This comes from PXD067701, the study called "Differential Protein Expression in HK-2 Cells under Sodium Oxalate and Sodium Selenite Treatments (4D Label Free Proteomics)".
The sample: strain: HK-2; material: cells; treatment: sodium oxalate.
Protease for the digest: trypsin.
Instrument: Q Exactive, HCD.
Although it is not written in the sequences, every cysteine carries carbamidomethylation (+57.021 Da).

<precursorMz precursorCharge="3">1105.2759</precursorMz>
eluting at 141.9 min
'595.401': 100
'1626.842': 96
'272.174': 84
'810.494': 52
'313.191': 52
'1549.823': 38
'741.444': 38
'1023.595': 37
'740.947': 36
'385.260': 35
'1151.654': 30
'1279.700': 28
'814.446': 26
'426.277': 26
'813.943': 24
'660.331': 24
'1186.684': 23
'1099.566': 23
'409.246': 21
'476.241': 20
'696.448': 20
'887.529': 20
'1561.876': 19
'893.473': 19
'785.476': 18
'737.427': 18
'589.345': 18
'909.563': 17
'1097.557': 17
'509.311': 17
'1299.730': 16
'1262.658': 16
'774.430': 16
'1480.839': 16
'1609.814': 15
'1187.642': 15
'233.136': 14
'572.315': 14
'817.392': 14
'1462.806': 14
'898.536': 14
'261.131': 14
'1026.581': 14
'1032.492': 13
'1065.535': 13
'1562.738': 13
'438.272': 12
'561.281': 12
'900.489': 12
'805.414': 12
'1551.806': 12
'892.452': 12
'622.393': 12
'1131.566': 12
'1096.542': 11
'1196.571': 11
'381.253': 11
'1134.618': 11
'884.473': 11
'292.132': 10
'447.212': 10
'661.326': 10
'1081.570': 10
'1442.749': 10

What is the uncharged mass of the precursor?
It comes to 3312.806 Da, via (m/z − 1.00728) × 3.

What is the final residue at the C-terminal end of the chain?
R, arginine.

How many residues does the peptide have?
Peptide length = 29 residues.

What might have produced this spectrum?
1) QALIYPVLQALDFNTPSYQQNVNTPILPR 99%

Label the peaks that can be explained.
272.174: y(2), 292.132: int. YQ, 313.191: b(3), 385.260: y(3), 409.246: b(4)-NH3, 426.277: b(4), 509.311: int. PVLQA, 572.315: b(5)-NH3, 589.345: b(5), 595.401: y(5), 696.448: y(6), 785.476: b(7), 805.414: y(14)-NH3++, 810.494: y(7), 813.943: y(14)++, 814.446: y(14)++ M+1, 898.536: b(8), 909.563: y(8), 1023.595: y(9), 1099.566: precursor-NH3+++, 1134.618: y(10)-NH3, 1151.654: y(10), 1279.700: y(11), 1609.814: y(14)-NH3, 1626.842: y(14)